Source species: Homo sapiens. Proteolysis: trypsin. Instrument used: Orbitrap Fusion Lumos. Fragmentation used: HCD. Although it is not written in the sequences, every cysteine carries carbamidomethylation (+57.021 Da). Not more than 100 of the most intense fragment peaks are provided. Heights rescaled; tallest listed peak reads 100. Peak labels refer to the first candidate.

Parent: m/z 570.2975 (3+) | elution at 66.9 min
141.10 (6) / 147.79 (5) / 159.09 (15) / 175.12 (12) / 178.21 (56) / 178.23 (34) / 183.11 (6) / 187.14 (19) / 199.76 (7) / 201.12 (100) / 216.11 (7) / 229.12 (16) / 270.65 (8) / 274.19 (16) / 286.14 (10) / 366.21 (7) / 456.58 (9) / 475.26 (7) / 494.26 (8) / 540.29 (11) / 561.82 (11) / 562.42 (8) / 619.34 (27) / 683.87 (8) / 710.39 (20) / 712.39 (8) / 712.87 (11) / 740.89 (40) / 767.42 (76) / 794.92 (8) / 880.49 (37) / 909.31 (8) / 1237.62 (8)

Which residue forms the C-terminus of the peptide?
Arginine (R)

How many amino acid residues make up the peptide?
The peptide has 14 residues.

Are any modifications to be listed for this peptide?
Yes. Reportable: a diglycine remnant of ubiquitin on K6.

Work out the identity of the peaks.
ion	m/z
immonium W	159.09
y1	175.12
a2	201.12
b2	229.12
y4(2+)	270.65
y2	274.19
b3	286.14
y12(3+)	494.26
y4	540.29
y9(2+)	561.82
y10(2+)	619.34
y6	710.39
y11(2+)	712.39
y12(2+)	740.89
y7	767.42
y8	880.49

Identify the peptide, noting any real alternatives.
DLGWDK(gg)IGGLHEVR
Chance of being right: 0.99